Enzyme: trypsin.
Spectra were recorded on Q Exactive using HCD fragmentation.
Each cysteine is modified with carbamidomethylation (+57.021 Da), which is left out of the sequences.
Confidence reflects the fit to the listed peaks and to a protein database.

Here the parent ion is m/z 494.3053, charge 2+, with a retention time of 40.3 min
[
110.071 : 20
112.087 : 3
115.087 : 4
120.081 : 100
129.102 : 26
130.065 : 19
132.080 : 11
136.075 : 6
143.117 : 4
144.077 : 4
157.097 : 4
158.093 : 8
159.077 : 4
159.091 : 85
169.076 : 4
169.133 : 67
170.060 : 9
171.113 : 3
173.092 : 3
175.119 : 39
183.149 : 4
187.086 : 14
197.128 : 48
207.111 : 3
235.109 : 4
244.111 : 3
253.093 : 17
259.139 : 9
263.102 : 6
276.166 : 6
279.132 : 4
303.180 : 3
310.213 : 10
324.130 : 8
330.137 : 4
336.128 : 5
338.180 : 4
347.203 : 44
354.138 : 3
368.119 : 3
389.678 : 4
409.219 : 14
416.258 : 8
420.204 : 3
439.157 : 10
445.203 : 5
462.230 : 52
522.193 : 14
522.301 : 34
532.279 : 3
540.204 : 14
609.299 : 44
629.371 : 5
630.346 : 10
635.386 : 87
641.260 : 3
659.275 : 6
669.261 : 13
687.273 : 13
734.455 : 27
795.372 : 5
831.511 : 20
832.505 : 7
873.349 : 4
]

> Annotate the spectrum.
175.119: y1 +R
338.180: y2 +Y
409.219: y3 +A
522.301: y4 +I
635.386: y5 +I
734.455: y6 +V
831.511: y7 +P
416.258: y7(2+)
157.097: b2 +GV
158.093: y1-NH3
129.102: a2
310.213: internal-PVI
112.087: immonium R-NH3
136.075: immonium Y

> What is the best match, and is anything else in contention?
GVPVIIAYR
Confidence in the match: very strong
Also possible: n/a

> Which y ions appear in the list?
y1, y2, y3, y4, y5, y6 and y7.